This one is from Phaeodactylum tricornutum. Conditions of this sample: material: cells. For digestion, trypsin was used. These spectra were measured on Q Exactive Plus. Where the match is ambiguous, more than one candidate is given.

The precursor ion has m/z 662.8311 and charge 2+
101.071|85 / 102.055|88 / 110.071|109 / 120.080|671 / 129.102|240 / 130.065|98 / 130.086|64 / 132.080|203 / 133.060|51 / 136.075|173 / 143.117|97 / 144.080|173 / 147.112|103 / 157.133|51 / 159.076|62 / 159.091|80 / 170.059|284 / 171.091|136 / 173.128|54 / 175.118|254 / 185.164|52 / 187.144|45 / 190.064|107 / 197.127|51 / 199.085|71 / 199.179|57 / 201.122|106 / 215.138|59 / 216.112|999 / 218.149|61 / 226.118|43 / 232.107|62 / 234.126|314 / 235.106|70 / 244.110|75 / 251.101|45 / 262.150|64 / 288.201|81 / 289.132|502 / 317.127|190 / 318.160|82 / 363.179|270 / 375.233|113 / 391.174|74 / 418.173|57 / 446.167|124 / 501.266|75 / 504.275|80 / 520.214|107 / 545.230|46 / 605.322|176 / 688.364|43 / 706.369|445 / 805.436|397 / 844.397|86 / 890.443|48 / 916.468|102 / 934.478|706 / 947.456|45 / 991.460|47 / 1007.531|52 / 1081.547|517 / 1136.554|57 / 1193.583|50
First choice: [+57.0215]-WFEVTTELSR
P(correct): 0.90
Modified residues: carbamidomethylation on the N-terminus | Theoretical neutral mass: 1323.6459 Da | Matched intensity: 55% | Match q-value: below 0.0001 | Protein: Uncharacterized protein (PTTT1_LOCUS10776, A0A8J9S4S7) | Precursor neutral mass: 1323.648 Da | Order not shown by the fragments: none
Interpreted peaks:
ion	m/z
y1 +R	175.118
y2 +S	262.150
y3 +L	375.233
y4 +E	504.275
y5 +T	605.322
y6 +T	706.369
y7 +V	805.436
y8 +E	934.478
y9 +F	1081.547
b1 +[+57.0215]-W	244.110
b2 +F	391.174
b3 +E	520.214
y6-H2O	688.364
y8-H2O	916.468
a1	216.112
a2	363.179
VT-CO internal	173.128
VT internal	201.122
Imm-E	102.055
Imm-F	120.080
Imm-W	159.091